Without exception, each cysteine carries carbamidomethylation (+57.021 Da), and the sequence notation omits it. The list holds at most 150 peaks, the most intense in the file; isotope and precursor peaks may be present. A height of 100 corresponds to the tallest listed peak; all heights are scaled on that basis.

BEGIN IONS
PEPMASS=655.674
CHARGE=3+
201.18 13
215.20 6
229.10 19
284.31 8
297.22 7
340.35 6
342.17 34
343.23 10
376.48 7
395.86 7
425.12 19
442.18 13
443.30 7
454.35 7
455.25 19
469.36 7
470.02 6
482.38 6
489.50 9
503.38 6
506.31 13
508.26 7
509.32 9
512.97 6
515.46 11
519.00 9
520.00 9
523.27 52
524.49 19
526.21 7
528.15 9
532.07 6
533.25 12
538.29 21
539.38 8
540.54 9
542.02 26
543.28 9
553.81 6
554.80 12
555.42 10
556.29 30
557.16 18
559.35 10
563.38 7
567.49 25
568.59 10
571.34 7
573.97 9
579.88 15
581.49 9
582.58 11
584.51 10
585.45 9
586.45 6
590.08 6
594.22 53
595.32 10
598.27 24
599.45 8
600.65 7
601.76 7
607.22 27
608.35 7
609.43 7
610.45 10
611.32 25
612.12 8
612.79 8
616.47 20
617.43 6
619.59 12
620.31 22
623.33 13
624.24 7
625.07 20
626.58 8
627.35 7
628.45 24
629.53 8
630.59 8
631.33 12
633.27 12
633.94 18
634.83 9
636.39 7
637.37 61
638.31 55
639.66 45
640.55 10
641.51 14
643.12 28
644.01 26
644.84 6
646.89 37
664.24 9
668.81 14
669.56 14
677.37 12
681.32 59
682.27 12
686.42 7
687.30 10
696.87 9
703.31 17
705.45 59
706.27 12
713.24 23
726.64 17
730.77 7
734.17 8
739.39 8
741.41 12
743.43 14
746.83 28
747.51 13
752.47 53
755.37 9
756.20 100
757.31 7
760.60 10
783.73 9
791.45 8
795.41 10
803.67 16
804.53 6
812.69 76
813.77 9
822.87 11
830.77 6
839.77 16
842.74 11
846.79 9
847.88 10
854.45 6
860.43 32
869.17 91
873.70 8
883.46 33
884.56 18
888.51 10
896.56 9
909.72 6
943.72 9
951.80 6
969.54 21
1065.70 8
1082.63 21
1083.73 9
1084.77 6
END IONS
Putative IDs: {"DILLTIGNEIMASANSFR": 0.99}
Modifications: none; Intensity explained: 36%; Observed mass: 1964.000 Da; Residues the ladder does not order: D1-I2, I6-G7, N15-R18
Interpreted peaks: 229.10 -> b2; 342.17 -> b3; 455.25 -> b4; 523.27 -> y4; 538.29 -> b5-H2O; 539.38 -> b5-H2O 13C; 542.02 -> b10^2; 556.29 -> b5; 563.38 -> y10^2; 594.22 -> y5; 595.32 -> y5 13C; 620.31 -> y11^2; 681.32 -> y6; 682.27 -> y6 13C; 686.42 -> b13^2; 705.45 -> y13^2; 752.47 -> y7; 756.20 -> y14^2; 812.69 -> y15^2; 869.17 -> y16^2; 883.46 -> y8; 884.56 -> y8 13C; 969.54 -> b9; 1082.63 -> b10; 1083.73 -> b10 13C

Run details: The digest was prepared with trypsin. Expect fragment mass errors of up to 0.5 m/z.